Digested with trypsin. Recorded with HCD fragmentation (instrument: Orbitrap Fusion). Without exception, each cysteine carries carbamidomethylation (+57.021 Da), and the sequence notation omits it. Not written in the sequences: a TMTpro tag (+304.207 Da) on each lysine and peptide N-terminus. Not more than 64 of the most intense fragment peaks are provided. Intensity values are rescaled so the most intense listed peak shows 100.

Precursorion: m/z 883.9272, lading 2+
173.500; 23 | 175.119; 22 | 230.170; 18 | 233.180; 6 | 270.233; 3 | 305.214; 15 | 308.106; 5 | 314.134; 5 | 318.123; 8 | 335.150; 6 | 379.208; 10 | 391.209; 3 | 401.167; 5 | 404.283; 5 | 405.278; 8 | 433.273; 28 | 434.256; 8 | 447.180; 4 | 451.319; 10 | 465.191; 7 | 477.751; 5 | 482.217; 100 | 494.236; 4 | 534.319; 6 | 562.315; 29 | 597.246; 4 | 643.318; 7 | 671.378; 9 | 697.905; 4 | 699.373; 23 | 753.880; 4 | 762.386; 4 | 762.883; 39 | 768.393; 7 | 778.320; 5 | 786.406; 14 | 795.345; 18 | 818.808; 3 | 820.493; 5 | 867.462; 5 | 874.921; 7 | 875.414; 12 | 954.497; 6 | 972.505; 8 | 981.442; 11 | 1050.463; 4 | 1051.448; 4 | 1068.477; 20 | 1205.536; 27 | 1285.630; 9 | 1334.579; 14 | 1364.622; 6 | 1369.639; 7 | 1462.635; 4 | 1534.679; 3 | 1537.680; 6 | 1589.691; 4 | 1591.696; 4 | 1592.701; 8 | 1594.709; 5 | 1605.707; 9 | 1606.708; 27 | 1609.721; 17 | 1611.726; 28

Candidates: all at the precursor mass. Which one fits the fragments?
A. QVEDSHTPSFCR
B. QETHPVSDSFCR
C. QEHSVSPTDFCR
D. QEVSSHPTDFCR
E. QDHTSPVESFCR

Candidate C, QEHSVSPTDFCR.

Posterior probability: 99%
What each peak is: 482.22 y3, 562.32 b2, 433.27 b1, 1205.54 y10, 699.37 b3, 175.12 y1, 1068.48 y9, 795.35 y6, 305.21 whole tag, 1334.58 y11, 786.41 b4, 875.41 p-17(2+), 981.44 y8, 671.38 a3, 1285.63 b9, 972.51 b6, 318.12 y2-17, 405.28 a1, 768.39 b4-18, 874.92 p-18(2+), 465.19 y3-17, 643.32 b9(2+), 534.32 a2, 335.15 y2, 954.50 b6-18, 308.11 int FC, 314.13 int PTD, 477.75 b6-18(2+), 867.46 b5-18, 401.17 int SPTD, 778.32 y6-17, 597.25 y4, 1050.46 y9-18, 1051.45 y9-17